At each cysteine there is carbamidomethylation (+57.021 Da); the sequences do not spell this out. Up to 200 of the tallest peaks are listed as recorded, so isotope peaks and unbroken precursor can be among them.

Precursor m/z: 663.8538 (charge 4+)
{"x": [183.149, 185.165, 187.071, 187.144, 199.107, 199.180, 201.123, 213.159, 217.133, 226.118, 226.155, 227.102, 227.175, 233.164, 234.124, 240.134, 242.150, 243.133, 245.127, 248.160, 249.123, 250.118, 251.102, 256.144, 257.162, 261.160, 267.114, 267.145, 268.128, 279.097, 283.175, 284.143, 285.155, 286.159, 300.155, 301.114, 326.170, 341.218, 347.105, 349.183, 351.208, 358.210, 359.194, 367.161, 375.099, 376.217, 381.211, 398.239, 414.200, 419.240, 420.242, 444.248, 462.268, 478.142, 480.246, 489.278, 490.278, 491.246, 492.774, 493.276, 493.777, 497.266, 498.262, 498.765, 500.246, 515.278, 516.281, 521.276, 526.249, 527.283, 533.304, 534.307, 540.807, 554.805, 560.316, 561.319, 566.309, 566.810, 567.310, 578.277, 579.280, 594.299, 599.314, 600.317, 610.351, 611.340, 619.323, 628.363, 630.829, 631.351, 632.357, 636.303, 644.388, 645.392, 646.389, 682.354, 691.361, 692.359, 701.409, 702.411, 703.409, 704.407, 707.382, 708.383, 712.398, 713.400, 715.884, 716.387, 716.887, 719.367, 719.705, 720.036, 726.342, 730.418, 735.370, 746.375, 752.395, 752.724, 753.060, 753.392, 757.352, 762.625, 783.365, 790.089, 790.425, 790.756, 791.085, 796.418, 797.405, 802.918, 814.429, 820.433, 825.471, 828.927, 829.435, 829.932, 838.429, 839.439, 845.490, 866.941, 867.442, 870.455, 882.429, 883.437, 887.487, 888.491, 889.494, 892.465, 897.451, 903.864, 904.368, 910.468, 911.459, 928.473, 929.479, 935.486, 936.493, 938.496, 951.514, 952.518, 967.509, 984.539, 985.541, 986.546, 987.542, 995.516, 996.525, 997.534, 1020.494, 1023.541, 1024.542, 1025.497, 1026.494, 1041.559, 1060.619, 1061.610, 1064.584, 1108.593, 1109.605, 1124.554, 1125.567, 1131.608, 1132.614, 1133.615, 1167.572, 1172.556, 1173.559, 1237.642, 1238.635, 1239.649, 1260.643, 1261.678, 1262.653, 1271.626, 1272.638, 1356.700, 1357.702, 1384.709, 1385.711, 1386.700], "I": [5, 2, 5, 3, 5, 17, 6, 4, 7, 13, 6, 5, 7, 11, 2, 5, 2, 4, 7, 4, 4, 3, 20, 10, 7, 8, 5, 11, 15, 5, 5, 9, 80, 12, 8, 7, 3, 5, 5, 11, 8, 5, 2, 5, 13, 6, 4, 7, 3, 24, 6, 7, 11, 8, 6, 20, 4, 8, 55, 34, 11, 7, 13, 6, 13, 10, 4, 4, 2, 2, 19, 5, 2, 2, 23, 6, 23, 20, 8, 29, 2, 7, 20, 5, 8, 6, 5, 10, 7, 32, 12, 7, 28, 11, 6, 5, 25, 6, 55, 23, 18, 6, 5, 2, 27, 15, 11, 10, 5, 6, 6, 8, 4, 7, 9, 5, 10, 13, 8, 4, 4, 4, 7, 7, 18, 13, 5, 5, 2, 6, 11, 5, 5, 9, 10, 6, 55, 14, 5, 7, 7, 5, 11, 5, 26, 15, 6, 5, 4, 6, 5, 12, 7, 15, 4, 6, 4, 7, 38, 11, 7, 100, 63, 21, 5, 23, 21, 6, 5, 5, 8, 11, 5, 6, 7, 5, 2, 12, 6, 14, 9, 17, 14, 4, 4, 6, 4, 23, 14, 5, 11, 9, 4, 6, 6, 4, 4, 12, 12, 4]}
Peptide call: NGLLVIRDDPEGLEFPWGPKPFR - high
PTMs: none; Monoisotopic mass: 2651.3860 Da; Precursor mass error: +0.0 ppm; Explained intensity: 45%; Bonds covered: 12 of 22; Protein: Nucleoredoxin (NXN, Q6DKJ4); Location: 149-171; Organism: Homo sapiens; Residues whose order the peaks leave open: N1-L3, I6-D9, P10-E11, G12-L13, P19-K20, P21-R23
What each peak is: 257.162 -> a3, 267.145 -> b3-H2O, 268.128 -> b3-NH3, 283.175 -> internal-GPK, 285.155 -> b3, 286.159 -> b3 M+1, 300.155 -> internal-EGL, 351.208 -> y6++, 381.211 -> b4-NH3, 398.239 -> b4, 419.240 -> y3, 420.242 -> y3 M+1, 444.248 -> y7++, 492.774 -> y8++, 493.276 -> y8++ M+1, 493.777 -> y8++ M+2, 500.246 -> internal-IRDD, 526.249 -> internal-PEGLE, 566.309 -> y9++, 566.810 -> y9++ M+1, 567.310 -> y9++ M+2, 630.829 -> y10++, 644.388 -> y5, 645.392 -> y5 M+1, 646.389 -> y5 M+2, 701.409 -> y6, 702.411 -> y6 M+1, 703.409 -> y6 M+2, 704.407 -> y6 M+3, 715.884 -> y12++, 716.387 -> y12++ M+1, 716.887 -> y12++ M+2, 719.367 -> y18+++, 719.705 -> y18+++ M+1, 720.036 -> y18+++ M+2, 752.395 -> y19+++, 752.724 -> y19+++ M+1, 753.060 -> y19+++ M+2, 753.392 -> y19+++ M+3, 790.089 -> y20+++, 790.425 -> y20+++ M+1, 790.756 -> y20+++ M+2, 791.085 -> y20+++ M+3, 828.927 -> y14++, 829.435 -> y14++ M+1, 829.932 -> y14++ M+2, 870.455 -> y7-NH3, 887.487 -> y7, 888.491 -> y7 M+1, 889.494 -> y7 M+2, 967.509 -> y8-NH3, 984.539 -> y8, 985.541 -> y8 M+1, 986.546 -> y8 M+2, 987.542 -> y8 M+3, 1131.608 -> y9, 1132.614 -> y9 M+1, 1133.615 -> y9 M+2, 1260.643 -> y10, 1356.700 -> y11-NH3, 1357.702 -> y11-NH3 M+1

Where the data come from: Sample organism: Homo sapiens. Sample details: material: cultured cells; fraction: HILIC fraction 12. Enzyme used for proteolysis: trypsin. Peptides were fragmented with HCD.